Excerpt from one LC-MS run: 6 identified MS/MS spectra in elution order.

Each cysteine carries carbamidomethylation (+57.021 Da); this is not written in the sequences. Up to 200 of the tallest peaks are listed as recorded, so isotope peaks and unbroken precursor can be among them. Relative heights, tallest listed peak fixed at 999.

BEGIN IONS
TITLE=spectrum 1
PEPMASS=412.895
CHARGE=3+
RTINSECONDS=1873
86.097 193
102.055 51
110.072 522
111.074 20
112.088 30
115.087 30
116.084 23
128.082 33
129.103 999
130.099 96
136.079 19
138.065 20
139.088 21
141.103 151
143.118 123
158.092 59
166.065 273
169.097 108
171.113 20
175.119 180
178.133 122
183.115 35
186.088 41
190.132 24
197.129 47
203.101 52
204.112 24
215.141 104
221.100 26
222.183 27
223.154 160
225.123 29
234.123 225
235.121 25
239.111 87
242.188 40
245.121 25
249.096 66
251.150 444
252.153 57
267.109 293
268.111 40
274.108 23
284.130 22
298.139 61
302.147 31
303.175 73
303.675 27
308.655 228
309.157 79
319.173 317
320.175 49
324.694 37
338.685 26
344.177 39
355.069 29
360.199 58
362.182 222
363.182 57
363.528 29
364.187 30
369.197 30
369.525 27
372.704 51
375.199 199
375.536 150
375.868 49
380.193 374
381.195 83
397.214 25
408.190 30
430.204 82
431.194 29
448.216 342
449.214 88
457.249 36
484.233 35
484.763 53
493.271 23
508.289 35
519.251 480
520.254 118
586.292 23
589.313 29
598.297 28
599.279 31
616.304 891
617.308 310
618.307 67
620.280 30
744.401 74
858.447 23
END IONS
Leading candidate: LHELKPAEGSR
Reliability: confident, 99%
Source protein: Large ribosomal subunit protein uL15 (rplO, Q04ML7)
Order not fixed by the main ion series: G9-S10
Explained peaks:
- Imm-L/I, 86.097
- Imm-E, 102.055
- Imm-H, 110.072
- Imm-H M+1, 111.074
- Imm-R-NH3, 112.088
- internal PA-CO, 141.103
- y1-NH3, 158.092
- internal PA, 169.097
- y1, 175.119
- a2, 223.154
- internal LK, 242.188
- y2-NH3, 245.121
- b2, 251.150
- b2 M+1, 252.153
- internal HE, 267.109
- internal HE M+1, 268.111
- internal PAE, 298.139
- y3-NH3, 302.147
- y6²⁺, 308.655
- y6²⁺ M+1, 309.157
- y3, 319.173
- y3 M+1, 320.175
- b3-H2O, 362.182
- b3-H2O M+1, 363.182
- b3-H2O M+2, 364.187
- y7²⁺, 372.704
- y10³⁺, 375.199
- y10³⁺ M+1, 375.536
- y10³⁺ M+2, 375.868
- b3, 380.193
- b3 M+1, 381.195
- y4-H2O, 430.204
- y4, 448.216
- y9-H2O²⁺, 484.763
- internal HELK, 508.289
- y5, 519.251
- y5 M+1, 520.254
- y6-H2O, 598.297
- y6-NH3, 599.279
- y6, 616.304
- y6 M+1, 617.308
- y6 M+2, 618.307
- y7, 744.401

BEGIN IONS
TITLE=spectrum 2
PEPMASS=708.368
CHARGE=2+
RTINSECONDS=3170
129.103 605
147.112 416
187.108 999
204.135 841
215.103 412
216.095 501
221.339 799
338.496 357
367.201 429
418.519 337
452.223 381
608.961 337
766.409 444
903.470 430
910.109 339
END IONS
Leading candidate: DVGQLHGGIATYGK
Reliability: probable, 90%
Source protein: tRNA uridine(34) hydroxylase (trhO, Q04MY5)
Order not fixed by the main ion series: D1-V2, G3-L5, G7-T11
Explained peaks:
- y1-H2O, 129.103
- y1, 147.112
- a2, 187.108
- y2, 204.135
- b2, 215.103
- y3, 367.201
- y8, 766.409
- y9, 903.470

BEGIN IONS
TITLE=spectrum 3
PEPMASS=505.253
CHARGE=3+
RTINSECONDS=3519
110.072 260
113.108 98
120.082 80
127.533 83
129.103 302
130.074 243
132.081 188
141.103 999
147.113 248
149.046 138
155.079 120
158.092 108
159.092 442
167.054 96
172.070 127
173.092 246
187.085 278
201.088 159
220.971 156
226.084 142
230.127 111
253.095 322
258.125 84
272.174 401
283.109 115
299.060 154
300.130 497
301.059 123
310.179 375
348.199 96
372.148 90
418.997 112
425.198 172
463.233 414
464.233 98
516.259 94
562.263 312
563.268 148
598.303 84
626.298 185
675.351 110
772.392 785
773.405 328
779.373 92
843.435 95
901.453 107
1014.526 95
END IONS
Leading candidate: LWAENGAPLHDYK
Reliability: confident, 99%
Source protein: Glucose-6-phosphate 1-dehydrogenase (zwf, O54537)
Order not fixed by the main ion series: L1-G6
Explained peaks:
- Imm-H, 110.072
- y1-H2O, 129.103
- y1, 147.113
- Imm-W, 159.092
- a2, 272.174
- y2, 310.179
- y3, 425.198
- internal PLHD, 463.233
- internal PLHD M+1, 464.233
- y4, 562.263
- y4 M+1, 563.268
- internal PLHDY, 626.298
- y5, 675.351
- y6, 772.392
- y7, 843.435

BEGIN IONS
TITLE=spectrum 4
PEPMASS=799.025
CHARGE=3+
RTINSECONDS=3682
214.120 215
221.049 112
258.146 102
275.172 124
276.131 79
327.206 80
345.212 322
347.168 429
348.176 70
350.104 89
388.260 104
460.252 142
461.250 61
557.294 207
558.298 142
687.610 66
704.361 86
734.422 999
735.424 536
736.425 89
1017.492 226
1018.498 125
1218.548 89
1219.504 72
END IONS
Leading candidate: VNLTDGESM(ox)DVSNPSEFPDPTK
Reliability: probable, 90%
Source protein: Elongation factor 4 (lepA, Q04KB7)
Order not fixed by the main ion series: V1-N2, T4-V11, S12-N13, P14-E16, P18-D19, P20-K22
Explained peaks:
- b2, 214.120
- b3, 327.206
- y3, 345.212
- internal SM(ox)D, 350.104
- y5, 557.294
- y5 M+1, 558.298
- y6, 704.361
- y9, 1017.492
- y9 M+1, 1018.498
- y11, 1218.548

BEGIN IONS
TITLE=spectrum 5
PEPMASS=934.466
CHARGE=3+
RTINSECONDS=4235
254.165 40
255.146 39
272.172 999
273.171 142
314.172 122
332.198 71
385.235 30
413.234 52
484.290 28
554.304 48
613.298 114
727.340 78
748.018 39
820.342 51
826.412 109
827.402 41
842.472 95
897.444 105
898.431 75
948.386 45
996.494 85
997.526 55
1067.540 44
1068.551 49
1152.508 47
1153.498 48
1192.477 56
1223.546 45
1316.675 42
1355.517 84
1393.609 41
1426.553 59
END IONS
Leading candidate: ALEVATTRPETM(ox)FGDVAVAVNPEDPR
Reliability: probable, 90%
Source protein: Valine--tRNA ligase (valS, Q97S45)
Order not fixed by the main ion series: A1-E3, A5-R8, P9-E10, T11-M12, F13-V16, P22-D24, P25-R26
Explained peaks:
- y2-NH3, 255.146
- y2, 272.172
- b3, 314.172
- b4, 413.234
- y5, 613.298
- y6, 727.340
- y7, 826.412
- b8, 842.472
- y8, 897.444
- y9, 996.494
- y10, 1067.540
- b10, 1068.551
- b12, 1316.675

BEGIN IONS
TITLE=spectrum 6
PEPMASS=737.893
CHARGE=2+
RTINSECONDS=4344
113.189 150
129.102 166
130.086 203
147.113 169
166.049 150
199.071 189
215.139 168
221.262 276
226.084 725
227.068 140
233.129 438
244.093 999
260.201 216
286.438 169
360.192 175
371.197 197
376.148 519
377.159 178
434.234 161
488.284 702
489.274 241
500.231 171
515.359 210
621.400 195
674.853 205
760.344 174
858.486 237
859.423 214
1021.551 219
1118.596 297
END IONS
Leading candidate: ENLPYDIDGVVIK
Reliability: confident, 99%
Source protein: DNA ligase (ligA, Q04KH2)
Order not fixed by the main ion series: E1-N2, D6-D8, G9-V11
Explained peaks:
- y1-H2O, 129.102
- y1-NH3, 130.086
- y1, 147.113
- b2-H2O, 226.084
- b2-NH3, 227.068
- b2, 244.093
- y2, 260.201
- internal PYD, 376.148
- y5, 515.359
- y8, 858.486
- y9, 1021.551
- y10, 1118.596

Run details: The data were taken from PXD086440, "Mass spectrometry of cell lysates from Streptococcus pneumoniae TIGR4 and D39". The study's record names Streptococcus pneumoniae TIGR4 and Streptococcus pneumoniae D39. The sample: strain: TIGR4; genotype: wild type; material: cell lysate; extract: size-exclusion fractions 4-5, >10 kDa, SDS-PAGE band. The digestion used trypsin. Data acquired on Q Exactive HF.